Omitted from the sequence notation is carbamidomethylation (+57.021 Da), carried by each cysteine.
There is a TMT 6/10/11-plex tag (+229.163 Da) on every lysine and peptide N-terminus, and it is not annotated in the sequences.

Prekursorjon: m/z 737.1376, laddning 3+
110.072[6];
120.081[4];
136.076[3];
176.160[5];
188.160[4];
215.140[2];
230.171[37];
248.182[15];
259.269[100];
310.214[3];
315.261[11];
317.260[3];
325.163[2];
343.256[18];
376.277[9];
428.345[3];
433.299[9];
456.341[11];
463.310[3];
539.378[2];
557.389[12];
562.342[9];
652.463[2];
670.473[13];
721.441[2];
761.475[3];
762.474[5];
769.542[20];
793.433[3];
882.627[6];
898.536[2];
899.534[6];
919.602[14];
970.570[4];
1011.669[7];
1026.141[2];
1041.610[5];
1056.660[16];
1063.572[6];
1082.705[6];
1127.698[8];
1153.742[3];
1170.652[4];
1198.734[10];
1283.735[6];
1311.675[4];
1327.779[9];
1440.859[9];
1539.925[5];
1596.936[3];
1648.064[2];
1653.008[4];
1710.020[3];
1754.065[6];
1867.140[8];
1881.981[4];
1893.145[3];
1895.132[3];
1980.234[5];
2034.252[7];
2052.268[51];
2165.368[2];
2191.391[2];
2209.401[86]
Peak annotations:
110.072: immonium H
230.171: tag ion
315.261: a1
343.256: b1
376.277: y1
428.345: a2
433.299: y2
456.341: b2
539.378: b3-H2O
557.389: b3
562.342: y3
652.463: b4-H2O
670.473: b4
769.542: b5
882.627: b6
919.602: y4
1011.669: b7
1056.660: y5
1082.705: b8
1127.698: y6
1153.742: b9
1198.734: y7
1327.779: y8
1440.859: y9
1539.925: y10
1648.064: b11
1653.008: y11
1754.065: y12
1867.140: y13
2209.401: p
Peptide call: LITLVIEAAHKEGK
Posterior probability: 0.99
Competing matches: nothing close
Modified residues: only the fixed ones
Formula: C93[13C]12H180N21[15N]3O26
Precursor mass error: +4.3 ppm
Explained intensity: 57%
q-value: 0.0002
From protein: Phosphoenolpyruvate-protein phosphotransferase (ptsI, P08838)

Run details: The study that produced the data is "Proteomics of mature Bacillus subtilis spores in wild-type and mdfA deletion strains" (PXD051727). Origin (species): Bacillus subtilis PY79. The sample: strain: PY79; material: mature spores; extract: high pH reversed-phase peptide fraction; fraction: 7. The sample was digested using trypsin. Tandem mass spectra were obtained on Orbitrap Fusion.